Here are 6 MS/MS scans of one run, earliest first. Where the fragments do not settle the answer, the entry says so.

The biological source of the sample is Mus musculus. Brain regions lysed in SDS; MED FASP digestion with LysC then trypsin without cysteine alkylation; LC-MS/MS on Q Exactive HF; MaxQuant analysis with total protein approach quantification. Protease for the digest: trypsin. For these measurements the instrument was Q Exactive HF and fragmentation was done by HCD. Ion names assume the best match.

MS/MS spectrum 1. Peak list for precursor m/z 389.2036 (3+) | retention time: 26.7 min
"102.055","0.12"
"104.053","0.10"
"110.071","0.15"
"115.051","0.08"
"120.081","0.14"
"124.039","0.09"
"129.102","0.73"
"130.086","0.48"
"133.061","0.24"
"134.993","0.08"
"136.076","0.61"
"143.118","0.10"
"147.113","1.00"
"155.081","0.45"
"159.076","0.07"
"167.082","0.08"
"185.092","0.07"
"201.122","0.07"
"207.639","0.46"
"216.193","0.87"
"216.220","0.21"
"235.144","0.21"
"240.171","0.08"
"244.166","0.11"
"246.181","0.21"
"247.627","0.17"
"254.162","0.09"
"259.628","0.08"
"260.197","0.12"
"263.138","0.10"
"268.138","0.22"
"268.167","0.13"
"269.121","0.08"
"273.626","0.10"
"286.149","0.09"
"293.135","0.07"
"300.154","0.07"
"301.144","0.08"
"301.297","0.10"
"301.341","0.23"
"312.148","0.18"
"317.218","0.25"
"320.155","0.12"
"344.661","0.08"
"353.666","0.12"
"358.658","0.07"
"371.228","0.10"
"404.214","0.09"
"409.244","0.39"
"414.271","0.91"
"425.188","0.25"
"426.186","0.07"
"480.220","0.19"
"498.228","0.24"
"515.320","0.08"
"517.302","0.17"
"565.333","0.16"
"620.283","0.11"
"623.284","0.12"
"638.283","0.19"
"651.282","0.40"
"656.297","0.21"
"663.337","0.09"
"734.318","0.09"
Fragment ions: 147.11 (y1 +K) | 260.20 (y2 +I) | 317.22 (y3 +G) | 414.27 (y4 +P) | 207.64 (y4²⁺) | 515.32 (y5 +T) | 425.19 (b3 +DH[Oxidation]R) | 651.28 (b5 +PE) | 129.10 (y1-H2O) | 130.09 (y1-NH3) | 734.32 (b6-H2O) | 268.17 (internal PGI) | 102.06 (imm. E) | 110.07 (imm. H)
Assignment: DH[Oxidation]RPETPGIK (0.70); else anything else (0.30)

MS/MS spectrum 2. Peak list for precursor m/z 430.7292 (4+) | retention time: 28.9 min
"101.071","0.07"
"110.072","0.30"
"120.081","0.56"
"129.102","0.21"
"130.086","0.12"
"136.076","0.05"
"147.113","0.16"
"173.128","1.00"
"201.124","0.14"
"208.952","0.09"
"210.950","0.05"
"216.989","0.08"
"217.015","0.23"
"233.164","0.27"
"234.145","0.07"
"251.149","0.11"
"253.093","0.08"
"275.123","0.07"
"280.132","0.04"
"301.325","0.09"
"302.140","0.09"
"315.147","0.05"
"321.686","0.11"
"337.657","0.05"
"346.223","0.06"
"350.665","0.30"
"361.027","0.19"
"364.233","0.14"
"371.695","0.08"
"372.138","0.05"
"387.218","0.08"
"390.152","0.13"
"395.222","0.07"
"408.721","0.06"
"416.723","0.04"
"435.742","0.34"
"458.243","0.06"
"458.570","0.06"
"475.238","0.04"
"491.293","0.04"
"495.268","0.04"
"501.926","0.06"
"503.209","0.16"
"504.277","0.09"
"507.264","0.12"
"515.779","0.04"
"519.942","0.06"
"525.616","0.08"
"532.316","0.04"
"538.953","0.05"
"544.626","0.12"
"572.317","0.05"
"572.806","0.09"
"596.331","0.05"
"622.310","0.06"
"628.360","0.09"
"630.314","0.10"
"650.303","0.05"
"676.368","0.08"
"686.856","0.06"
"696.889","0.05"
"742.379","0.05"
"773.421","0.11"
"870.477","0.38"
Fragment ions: 147.11 (y1 +K) | 491.29 (y4 +TSR) | 676.37 (y6 +GQ) | 773.42 (y7 +P) | 387.22 (y7²⁺) | 870.48 (y8 +P) | 435.74 (y8²⁺) | 504.28 (y9²⁺ +H) | 572.81 (y10²⁺ +H) | 630.31 (y11²⁺ +N[Deamidated]) | 686.86 (y12²⁺ +I) | 458.24 (y12³⁺) | 507.26 (y13³⁺ +F) | 201.12 (b2 +SL) | 129.10 (y1-H2O) | 130.09 (y1-NH3) | 495.27 (y9-H2O²⁺) | 173.13 (a2) | 253.09 (internal N[Deamidated]H) | 275.12 (internal HH) | 390.15 (internal N[Deamidated]HH) | 101.07 (imm. Q) | 110.07 (imm. H) | 120.08 (imm. F)
Assignment: SLFIN[Deamidated]HHPPGQTSRK (0.98)
Calculated mass: 1718.8853 Da
Explained intensity: 56%
Cleavages seen: 10 of 14
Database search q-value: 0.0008

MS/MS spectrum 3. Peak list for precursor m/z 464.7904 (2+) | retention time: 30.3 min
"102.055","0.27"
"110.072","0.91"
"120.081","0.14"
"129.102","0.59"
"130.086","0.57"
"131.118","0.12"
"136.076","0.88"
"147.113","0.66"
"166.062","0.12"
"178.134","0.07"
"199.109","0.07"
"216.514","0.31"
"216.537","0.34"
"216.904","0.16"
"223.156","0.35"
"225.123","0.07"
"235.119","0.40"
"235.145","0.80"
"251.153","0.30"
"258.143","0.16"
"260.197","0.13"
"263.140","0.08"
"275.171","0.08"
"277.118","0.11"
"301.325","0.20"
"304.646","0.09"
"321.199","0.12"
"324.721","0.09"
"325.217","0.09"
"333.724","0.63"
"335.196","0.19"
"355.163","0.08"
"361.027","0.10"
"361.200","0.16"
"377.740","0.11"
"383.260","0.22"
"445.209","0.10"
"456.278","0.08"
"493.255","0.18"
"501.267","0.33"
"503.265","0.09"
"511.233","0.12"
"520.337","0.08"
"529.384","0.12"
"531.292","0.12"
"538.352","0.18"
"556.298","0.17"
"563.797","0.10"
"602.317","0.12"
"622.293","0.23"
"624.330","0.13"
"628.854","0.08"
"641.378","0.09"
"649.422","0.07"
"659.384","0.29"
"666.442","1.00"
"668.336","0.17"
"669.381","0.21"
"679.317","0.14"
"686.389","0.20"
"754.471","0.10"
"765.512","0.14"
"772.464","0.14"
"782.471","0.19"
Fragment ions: 147.11 (y1 +K) | 260.20 (y2 +I) | 529.38 (y4 +RL) | 666.44 (y5 +H) | 333.72 (y5²⁺) | 765.51 (y6 +V) | 383.26 (y6²⁺) | 263.14 (b2 +YV) | 556.30 (b4 +HR) | 669.38 (b5 +L) | 335.20 (b5²⁺) | 782.47 (b6 +I) | 129.10 (y1-H2O) | 130.09 (y1-NH3) | 649.42 (y5-NH3) | 235.15 (a2) | 754.47 (a6) | 456.28 (precursor-NH3²⁺) | 520.34 (internal HRLI) | 110.07 (imm. H) | 136.08 (imm. Y)
Assignment: YVHRLIK (0.99)
Calculated mass: 927.5654 Da
Explained intensity: 53%
Cleavages seen: 6 of 6
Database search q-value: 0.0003
Peptide ends: one end was not made by the enzyme

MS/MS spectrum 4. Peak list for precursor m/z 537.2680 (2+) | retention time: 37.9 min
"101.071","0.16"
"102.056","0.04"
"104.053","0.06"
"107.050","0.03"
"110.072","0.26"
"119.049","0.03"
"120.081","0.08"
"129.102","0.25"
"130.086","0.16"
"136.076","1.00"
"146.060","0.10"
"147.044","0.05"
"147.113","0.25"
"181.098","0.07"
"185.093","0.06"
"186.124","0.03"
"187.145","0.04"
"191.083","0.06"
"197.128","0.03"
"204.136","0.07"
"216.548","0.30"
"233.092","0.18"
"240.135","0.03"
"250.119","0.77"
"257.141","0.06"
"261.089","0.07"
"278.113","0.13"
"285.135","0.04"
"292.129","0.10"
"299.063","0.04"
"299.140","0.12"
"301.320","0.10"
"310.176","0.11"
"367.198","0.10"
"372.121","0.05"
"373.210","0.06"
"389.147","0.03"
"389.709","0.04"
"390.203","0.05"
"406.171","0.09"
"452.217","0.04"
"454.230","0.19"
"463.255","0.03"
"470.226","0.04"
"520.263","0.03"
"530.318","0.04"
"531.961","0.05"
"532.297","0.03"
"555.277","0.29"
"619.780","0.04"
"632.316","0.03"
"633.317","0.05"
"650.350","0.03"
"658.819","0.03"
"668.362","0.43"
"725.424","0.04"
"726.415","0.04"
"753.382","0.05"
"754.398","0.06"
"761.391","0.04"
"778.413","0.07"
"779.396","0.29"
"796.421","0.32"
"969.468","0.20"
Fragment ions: 147.11 (y1 +K) | 310.18 (y2 +Y) | 367.20 (y3 +G) | 454.23 (y4 +S) | 555.28 (y5 +T) | 668.36 (y6 +L) | 796.42 (y7 +Q) | 278.11 (b2 +NY) | 406.17 (b3 +Q) | 129.10 (y1-H2O) | 130.09 (y1-NH3) | 650.35 (y6-H2O) | 778.41 (y7-H2O) | 779.40 (y7-NH3) | 389.71 (y7-H2O²⁺) | 390.20 (y7-NH3²⁺) | 261.09 (b2-NH3) | 389.15 (b3-NH3) | 250.12 (a2) | 292.13 (internal YQ) | 101.07 (imm. Q) | 136.08 (imm. Y)
Assignment: NYQLTSGYK (0.99)
Calculated mass: 1072.5189 Da
Explained intensity: 64%
Cleavages seen: 7 of 8
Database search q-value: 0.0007

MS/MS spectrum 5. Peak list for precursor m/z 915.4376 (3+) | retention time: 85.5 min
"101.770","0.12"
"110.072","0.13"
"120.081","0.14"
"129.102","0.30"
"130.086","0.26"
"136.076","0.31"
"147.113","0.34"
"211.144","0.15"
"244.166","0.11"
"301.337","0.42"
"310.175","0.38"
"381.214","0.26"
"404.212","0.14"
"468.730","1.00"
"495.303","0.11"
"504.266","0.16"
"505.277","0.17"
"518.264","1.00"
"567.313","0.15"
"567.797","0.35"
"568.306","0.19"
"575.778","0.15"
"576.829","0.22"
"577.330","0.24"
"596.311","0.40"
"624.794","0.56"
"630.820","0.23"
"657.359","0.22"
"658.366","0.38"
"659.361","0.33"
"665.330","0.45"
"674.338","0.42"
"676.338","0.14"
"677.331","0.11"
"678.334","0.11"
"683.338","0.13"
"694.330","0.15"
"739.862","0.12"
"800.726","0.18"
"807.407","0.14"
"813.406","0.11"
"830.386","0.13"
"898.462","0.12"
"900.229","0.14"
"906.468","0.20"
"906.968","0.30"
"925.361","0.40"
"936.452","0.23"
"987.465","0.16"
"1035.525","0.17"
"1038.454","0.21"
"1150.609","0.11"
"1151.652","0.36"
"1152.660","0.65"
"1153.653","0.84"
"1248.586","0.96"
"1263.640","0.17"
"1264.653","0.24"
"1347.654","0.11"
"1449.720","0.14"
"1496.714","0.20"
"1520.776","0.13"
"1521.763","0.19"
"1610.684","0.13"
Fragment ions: 147.11 (y1 +K) | 925.36 (y8) | 1038.45 (y9 +I) | 1248.59 (y11 +PL) | 624.79 (y11²⁺) | 1610.68 (y15) | 694.33 (b6) | 807.41 (b7 +I) | 404.21 (b7²⁺) | 936.45 (b8 +E) | 468.73 (b8²⁺) | 1035.53 (b9 +V) | 518.26 (b9²⁺) | 567.80 (b10²⁺ +V) | 596.31 (b11²⁺ +G) | 683.34 (b13²⁺ +SS) | 1496.71 (b14 +M) | 129.10 (y1-H2O) | 130.09 (y1-NH3) | 630.82 (b12-H2O²⁺) | 1347.65 (b13-H2O) | 674.34 (b13-H2O²⁺) | 739.86 (b14-H2O²⁺) | 211.14 (internal PL) | 381.21 (internal LIGD[Dehydrated]) | 110.07 (imm. H)
Assignment: DGRDHIIEVVGSSMPLIGD[Dehydrated]HQDEDK (0.10); else DGRDHIIEVVGSSMPLIGDHQD[Dehydrated]EDK (0.10); else DGRDHIIEVVGSSMPLIGDHQDED[Dehydrated]K (0.10); else anything else (0.70)

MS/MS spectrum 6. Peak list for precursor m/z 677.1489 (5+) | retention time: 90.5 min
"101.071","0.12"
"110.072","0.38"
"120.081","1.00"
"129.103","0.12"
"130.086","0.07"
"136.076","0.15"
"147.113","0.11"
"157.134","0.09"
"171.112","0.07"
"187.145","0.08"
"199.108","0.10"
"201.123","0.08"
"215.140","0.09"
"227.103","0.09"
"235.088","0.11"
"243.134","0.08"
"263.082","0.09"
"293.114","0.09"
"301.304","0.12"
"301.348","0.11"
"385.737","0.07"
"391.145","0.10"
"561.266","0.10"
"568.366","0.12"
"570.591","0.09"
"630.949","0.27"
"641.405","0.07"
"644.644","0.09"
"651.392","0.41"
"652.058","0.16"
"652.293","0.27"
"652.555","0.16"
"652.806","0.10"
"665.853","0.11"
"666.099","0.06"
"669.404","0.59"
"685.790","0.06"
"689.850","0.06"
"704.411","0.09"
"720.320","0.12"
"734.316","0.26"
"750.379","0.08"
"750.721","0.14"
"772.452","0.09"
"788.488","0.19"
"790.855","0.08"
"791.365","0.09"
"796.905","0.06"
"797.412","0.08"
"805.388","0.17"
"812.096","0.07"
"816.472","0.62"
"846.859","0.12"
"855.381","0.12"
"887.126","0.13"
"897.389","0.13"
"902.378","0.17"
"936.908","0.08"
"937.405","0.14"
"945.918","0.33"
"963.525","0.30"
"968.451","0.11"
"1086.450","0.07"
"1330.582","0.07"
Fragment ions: none made
Assignment: not identified